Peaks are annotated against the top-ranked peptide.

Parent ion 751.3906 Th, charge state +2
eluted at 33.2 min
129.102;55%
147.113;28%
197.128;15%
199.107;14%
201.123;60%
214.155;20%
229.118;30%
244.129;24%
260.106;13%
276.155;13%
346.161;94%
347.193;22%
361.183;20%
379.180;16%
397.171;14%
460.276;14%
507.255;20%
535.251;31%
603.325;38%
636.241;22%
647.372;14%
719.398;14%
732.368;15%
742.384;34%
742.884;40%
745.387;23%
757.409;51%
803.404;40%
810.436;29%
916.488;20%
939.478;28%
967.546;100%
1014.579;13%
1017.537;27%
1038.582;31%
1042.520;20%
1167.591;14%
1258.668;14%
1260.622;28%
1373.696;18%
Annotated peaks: y5 (603.33), y6 +E (732.37), y7 +A (803.40), y8 +I (916.49), y9 +T (1017.54), y12 +N(+0.98)GA (1260.62), y13 +L (1373.70), b4-NH3 (397.17), a2 (214.16), prec-H2O^2 (742.38), prec-H2O^2 M+1 (742.88)
Interpretation: QLN(+0.98)GATIAEPAPYR (90%)
Modifications: deamidation on N3
Theoretical neutral mass: 1500.7573 Da
Precursor mass error: +6.2 ppm
Explained intensity: 26%
Cleavages seen: 7 of 13
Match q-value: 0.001
Stretches of unproven order: N3-A5, P10-R14

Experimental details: Digestion protease: trypsin. Mass spectrometer Orbitrap Exploris 480, fragmentation HCD.